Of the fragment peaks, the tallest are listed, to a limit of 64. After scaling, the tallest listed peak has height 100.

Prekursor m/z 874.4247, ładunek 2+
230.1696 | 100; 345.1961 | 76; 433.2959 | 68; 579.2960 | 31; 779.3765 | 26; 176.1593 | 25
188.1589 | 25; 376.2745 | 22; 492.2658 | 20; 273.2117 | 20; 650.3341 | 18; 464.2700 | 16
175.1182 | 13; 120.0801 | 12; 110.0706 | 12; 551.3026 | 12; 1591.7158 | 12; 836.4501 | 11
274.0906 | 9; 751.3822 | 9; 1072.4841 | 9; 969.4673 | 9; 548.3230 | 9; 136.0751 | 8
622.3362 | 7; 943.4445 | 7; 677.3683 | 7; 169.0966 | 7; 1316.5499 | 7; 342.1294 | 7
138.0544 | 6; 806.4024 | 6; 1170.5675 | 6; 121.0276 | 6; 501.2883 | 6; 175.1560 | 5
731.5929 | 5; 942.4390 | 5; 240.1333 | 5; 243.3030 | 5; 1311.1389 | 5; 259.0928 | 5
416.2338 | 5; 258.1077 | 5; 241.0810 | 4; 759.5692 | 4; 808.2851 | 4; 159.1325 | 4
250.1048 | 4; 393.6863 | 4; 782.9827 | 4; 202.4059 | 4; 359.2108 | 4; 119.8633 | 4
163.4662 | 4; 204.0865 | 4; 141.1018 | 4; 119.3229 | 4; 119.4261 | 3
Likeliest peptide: (tmt)-DFSAEYEEDGK(tmt)
Posterior probability: 0.99
Theoretical neutral mass: 1746.8354 Da; Precursor error: -0.3 ppm; Share of listed intensity explained: 63%; Bonds covered: 10 of 10; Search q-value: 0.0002; Protein: Apolipoprotein B-100 (APOB, P04114); Species: Homo sapiens; Order not shown by the fragments: none
Fragment annotation:
230.1696 | 100 (cleaved tag); 345.1961 | 76 (b1); 433.2959 | 68 (y2); 579.2960 | 31 (b3); 779.3765 | 26 (b5); 176.1593 | 25 (?)
188.1589 | 25 (?); 376.2745 | 22 (y1); 492.2658 | 20 (b2); 273.2117 | 20 (?); 650.3341 | 18 (b4); 464.2700 | 16 (a2)
175.1182 | 13 (?); 120.0801 | 12 (imm F); 110.0706 | 12 (?); 551.3026 | 12 (a3); 1591.7158 | 12 (?); 836.4501 | 11 (?)
274.0906 | 9 (?); 751.3822 | 9 (a5); 1072.4841 | 9 (?); 969.4673 | 9 (y6); 548.3230 | 9 (y3); 136.0751 | 8 (imm Y)
622.3362 | 7 (a4); 943.4445 | 7 (?); 677.3683 | 7 (y4); 169.0966 | 7 (?); 1316.5499 | 7 (?); 342.1294 | 7 (?)
138.0544 | 6 (?); 806.4024 | 6 (y5); 1170.5675 | 6 (?); 121.0276 | 6 (?); 501.2883 | 6 (?); 175.1560 | 5 (?)
731.5929 | 5 (?); 942.4390 | 5 (b6); 240.1333 | 5 (?); 243.3030 | 5 (?); 1311.1389 | 5 (?); 259.0928 | 5 (int EE)
416.2338 | 5 (?); 258.1077 | 5 (?); 241.0810 | 4 (int EE-H2O); 759.5692 | 4 (?); 808.2851 | 4 (?); 159.1325 | 4 (?)
250.1048 | 4 (?); 393.6863 | 4 (?); 782.9827 | 4 (?); 202.4059 | 4 (?); 359.2108 | 4 (?); 119.8633 | 4 (?)
163.4662 | 4 (?); 204.0865 | 4 (?); 141.1018 | 4 (?); 119.3229 | 4 (?); 119.4261 | 3 (?)

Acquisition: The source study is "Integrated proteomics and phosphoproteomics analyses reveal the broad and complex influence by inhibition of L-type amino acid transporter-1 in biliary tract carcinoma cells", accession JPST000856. Sampled organism(s): Homo sapiens. Conditions of this sample: strain: KKU-100; material: biliary tract cancer cells; extract: whole proteome. The sample was digested using trypsin. Measurements were performed with Q Exactive as the instrument.